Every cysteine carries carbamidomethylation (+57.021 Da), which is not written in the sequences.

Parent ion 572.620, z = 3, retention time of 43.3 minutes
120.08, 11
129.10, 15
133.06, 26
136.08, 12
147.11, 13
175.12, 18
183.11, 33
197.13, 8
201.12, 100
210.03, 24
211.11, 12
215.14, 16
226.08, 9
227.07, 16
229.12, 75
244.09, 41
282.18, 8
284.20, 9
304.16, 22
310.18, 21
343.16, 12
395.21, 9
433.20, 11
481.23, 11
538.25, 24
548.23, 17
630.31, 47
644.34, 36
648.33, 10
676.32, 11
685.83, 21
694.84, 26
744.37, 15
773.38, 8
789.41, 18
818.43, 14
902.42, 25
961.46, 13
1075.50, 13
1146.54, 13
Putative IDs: {"EVVELANGDLKDEER": "99%"}
Mods: none
Monoisotopic mass: 1714.8374 Da
Explained intensity: 59%
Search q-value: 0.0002
Protein match: 14-3-3 domain-containing protein (PLOB_00041220, A0ABN8PBL3)
Species: Porites lobata
Measured neutral mass: 1714.838 Da
Stretches of unproven order: E1-V2, G8-D9
Fragment ions: 201.12 (a2) | 229.12 (b2) | 630.31 (y11(2+)) | 694.84 (y12(2+)) | 538.25 (y9(2+)) | 304.16 (y2) | 310.18 (b3-H2O) | 685.83 (y12-H2O(2+)) | 789.41 (y6) | 175.12 (y1) | 548.23 (y4) | 744.37 (y13(2+)) | 961.46 (y8) | 1146.54 (y10) | 1075.50 (y9) | 211.11 (b2-H2O) | 433.20 (y3) | 481.23 (y8(2+)) | 676.32 (y5) | 395.21 (y6(2+))

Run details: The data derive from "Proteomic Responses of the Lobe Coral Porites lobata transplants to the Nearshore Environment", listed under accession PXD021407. The sample derives from Porites lobata. Conditions of this sample: material: coral fragment; extract: host S9 post-mitochondrial protein fraction, tryptic digest. The protease here was trypsin. Fragmentation by HCD; spectra measured on Q Exactive.